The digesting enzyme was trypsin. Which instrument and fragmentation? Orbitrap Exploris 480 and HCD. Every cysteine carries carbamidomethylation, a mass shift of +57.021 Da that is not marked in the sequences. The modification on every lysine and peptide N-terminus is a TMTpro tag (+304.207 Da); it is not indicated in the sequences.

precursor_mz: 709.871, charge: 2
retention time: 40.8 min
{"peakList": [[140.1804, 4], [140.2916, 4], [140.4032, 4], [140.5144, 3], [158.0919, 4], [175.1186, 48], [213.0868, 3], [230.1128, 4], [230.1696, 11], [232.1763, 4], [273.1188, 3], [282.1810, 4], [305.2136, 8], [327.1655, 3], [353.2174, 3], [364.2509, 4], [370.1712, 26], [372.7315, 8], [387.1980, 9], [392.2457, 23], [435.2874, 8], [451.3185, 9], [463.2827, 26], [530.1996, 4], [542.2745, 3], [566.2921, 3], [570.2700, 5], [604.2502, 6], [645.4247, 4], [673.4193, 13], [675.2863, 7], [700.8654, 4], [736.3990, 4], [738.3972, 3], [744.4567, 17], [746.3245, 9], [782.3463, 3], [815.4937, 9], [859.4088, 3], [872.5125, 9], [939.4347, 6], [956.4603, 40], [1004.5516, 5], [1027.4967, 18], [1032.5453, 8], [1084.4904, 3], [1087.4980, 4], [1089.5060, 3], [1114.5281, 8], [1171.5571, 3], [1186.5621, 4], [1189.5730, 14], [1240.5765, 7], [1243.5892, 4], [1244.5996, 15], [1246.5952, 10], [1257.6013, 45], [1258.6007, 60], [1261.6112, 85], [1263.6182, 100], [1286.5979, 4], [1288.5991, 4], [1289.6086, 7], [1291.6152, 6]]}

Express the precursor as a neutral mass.
First m/z − 1.00728, then × 2: 1417.727 Da.

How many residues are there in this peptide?
Length: 11 residues.

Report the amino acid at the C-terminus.
Arginine [R].

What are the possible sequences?
SAPLAAGCPDR [almost certain, 99%]

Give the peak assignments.
158.0919: y1-NH3 | 175.1186: y1 | 273.1188: y2-NH3 | 282.1810: internal APL | 305.2136: whole tag | 353.2174: internal APLA | 364.2509: a1 | 370.1712: y3-NH3 | 387.1980: y3 | 392.2457: b1 | 435.2874: a2 | 463.2827: b2 | 530.1996: y4-NH3 | 570.2700: internal PLAAGC | 604.2502: y5 | 645.4247: a4 | 673.4193: b4 | 675.2863: y6 | 700.8654: prec-H2O++ | 744.4567: b5 | 746.3245: y7 | 815.4937: b6 | 859.4088: y8 | 872.5125: b7 | 939.4347: y9-NH3 | 956.4603: y9 | 1004.5516: a8 | 1027.4967: y10 | 1032.5453: b8

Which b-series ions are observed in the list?
b1, b2, b4, b5, b6, b7 and b8.